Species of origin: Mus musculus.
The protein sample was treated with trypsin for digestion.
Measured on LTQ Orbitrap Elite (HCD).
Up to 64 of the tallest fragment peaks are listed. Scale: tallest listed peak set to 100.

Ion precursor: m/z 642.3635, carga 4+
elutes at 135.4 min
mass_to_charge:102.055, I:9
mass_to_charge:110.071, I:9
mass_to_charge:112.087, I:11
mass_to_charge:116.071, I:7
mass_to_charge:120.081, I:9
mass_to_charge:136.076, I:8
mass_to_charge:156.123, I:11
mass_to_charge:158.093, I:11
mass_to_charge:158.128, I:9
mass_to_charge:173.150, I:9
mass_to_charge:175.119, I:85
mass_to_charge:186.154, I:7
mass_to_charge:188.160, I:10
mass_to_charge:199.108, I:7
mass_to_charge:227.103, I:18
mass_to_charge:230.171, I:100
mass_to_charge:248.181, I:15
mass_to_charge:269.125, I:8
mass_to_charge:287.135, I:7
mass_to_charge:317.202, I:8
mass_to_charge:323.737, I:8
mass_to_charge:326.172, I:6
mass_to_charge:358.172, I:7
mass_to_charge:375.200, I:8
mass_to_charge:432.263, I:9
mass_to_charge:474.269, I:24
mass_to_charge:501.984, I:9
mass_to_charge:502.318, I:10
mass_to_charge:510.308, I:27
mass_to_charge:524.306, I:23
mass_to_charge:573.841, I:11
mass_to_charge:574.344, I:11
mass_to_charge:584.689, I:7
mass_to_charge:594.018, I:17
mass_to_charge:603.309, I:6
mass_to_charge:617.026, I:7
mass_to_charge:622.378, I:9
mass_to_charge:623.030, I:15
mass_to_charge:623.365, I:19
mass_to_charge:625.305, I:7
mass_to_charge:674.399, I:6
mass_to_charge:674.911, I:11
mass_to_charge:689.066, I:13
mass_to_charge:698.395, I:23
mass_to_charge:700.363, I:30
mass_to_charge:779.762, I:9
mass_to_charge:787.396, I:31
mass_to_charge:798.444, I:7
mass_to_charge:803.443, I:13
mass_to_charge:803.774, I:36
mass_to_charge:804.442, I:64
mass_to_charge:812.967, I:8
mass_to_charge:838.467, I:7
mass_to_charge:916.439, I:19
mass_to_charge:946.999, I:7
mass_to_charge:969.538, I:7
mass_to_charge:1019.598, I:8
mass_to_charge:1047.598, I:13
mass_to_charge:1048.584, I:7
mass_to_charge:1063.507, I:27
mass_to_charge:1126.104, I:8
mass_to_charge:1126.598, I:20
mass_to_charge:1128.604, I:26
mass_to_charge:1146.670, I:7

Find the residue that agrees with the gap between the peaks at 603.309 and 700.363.
The gap is 97.054, which matches proline (P), residue mass 97.053.

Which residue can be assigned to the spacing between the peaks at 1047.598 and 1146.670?
Peak-to-peak difference 99.072; matches valine (V), residue mass 99.068.

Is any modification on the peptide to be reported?
Yes. To report: a TMT 6/10/11-plex tag on the N-terminus, a TMT 6/10/11-plex tag on K2, carbamidomethylation on C4 and a TMT 6/10/11-plex tag on K8.

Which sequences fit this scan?
(tmt)-SK(tmt)GC(cam)GVVK(tmt)FESPEVAER
Conf.: 0.99

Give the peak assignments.
102.055 → immonium E
112.087 → immonium R-NH3
120.081 → immonium F
158.093 → y1-NH3+
175.119 → y1+
199.108 → int(PE-CO)
227.103 → int(PE)
230.171 → whole tag
287.135 → y2-NH3+
317.202 → b1+
326.172 → int(PEV)
358.172 → y3-NH3+
375.200 → y3+
474.269 → y4+
501.984 → b8+++
502.318 → b8+++ M+1
524.306 → b6++
573.841 → b7++
574.344 → b7++ M+1
594.018 → b10+++
603.309 → y5+
623.030 → b11+++
623.365 → b11+++ M+1
698.395 → b13+++
700.363 → y6+
787.396 → y7+
838.467 → y13++
916.439 → y8+
946.999 → y15++
1047.598 → b6+
1063.507 → y9+
1146.670 → b7+

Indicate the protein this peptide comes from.
Heterogeneous nuclear ribonucleoprotein M (Hnrnpm, Q9D0E1), residues 690 to 706.

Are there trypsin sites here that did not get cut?
2 missed: after K2 and K8.

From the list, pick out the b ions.
b1, b6, b7, b8, b10, b11 and b13.

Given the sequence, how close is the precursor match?
Calc. m/z 642.3621, error +2.2 ppm.